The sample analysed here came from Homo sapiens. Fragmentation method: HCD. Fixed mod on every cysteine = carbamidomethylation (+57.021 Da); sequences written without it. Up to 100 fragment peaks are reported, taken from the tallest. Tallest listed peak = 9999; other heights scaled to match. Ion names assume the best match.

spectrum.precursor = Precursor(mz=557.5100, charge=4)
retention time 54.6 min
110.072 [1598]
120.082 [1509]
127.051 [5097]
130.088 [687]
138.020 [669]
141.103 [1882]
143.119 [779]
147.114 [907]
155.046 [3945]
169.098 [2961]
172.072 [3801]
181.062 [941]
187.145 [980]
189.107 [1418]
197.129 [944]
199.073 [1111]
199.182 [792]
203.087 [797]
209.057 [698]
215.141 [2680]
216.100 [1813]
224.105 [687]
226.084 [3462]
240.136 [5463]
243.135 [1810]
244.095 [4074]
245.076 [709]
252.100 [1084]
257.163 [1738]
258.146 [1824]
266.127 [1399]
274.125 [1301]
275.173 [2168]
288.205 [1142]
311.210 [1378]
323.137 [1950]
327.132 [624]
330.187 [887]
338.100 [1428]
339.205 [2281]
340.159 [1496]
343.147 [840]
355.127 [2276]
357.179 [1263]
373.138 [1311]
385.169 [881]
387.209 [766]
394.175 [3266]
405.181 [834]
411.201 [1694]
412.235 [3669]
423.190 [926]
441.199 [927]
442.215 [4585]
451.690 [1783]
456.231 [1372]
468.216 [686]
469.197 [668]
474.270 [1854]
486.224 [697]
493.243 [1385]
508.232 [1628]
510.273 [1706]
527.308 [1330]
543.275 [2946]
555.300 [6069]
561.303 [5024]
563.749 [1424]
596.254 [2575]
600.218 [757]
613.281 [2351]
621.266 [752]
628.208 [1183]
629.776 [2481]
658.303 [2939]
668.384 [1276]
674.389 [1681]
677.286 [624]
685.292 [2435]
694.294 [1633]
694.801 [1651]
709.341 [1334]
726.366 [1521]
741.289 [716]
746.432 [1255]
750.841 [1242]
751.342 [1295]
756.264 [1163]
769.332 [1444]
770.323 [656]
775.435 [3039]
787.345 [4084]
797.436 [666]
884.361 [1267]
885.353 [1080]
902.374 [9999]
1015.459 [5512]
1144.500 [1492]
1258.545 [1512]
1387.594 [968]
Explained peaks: 147.114 -> y1, 275.173 -> y2, 412.235 -> y3, 543.275 -> y4, 658.303 -> y5, 787.345 -> y6, 394.175 -> y6++, 902.374 -> y7, 451.690 -> y7++, 1015.459 -> y8, 508.232 -> y8++, 1144.500 -> y9, 1258.545 -> y10, 629.776 -> y10++, 1387.594 -> y11, 694.294 -> y11++, 750.841 -> y12++, 130.088 -> y1-NH3, 257.163 -> y2-H2O, 258.146 -> y2-NH3, 769.332 -> y6-H2O, 770.323 -> y6-NH3, 385.169 -> y6-H2O++, 884.361 -> y7-H2O, 885.353 -> y7-NH3, 563.749 -> y9-H2O++, 621.266 -> y10-NH3++, 685.292 -> y11-H2O++, 596.254 -> b6-H2O, 709.341 -> b7-H2O, 240.136 -> internal-PAA, 339.205 -> internal-PAAV, 355.127 -> internal-ENE-H2O, 357.179 -> internal-LEN, 373.138 -> internal-ENE, 387.209 -> internal-CLL, 486.224 -> internal-LENE, 110.072 -> immonium H, 694.801 -> y11++ 13C, 751.342 -> y12++ 13C
Best candidate: N[+0.9840]PAAVCLLENELDEDMHQK
Assignment confidence: 75%
Alternatives: NPAAVCLLENELDEDMHQK via the M+1 peak, 20%
Protein: Phenazine biosynthesis-like domain-containing protein (PBLD, P30039)
Species: Homo sapiens
Precursor neutral mass: 2226.011 Da